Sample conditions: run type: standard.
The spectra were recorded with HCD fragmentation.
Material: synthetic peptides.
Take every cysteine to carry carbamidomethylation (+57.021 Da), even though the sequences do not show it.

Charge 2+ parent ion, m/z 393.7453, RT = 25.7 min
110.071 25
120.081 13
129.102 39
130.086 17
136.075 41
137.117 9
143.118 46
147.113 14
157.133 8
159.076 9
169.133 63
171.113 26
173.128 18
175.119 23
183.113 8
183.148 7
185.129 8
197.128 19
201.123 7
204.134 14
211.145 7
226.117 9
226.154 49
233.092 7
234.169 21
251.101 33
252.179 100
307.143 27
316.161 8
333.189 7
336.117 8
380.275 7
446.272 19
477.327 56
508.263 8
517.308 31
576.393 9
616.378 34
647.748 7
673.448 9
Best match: AVVALASR
Estimated probability: 99%
Monoisotopic mass: 785.4759 Da
Observed mass: 785.476 Da
Stretches of unproven order: A1-V2, A6-S7
Fragment matches: y1 175.119; y3 333.189; y4 446.272; y5 517.308; y6 616.378; b2 171.113; y3-NH3 316.161; a2 143.118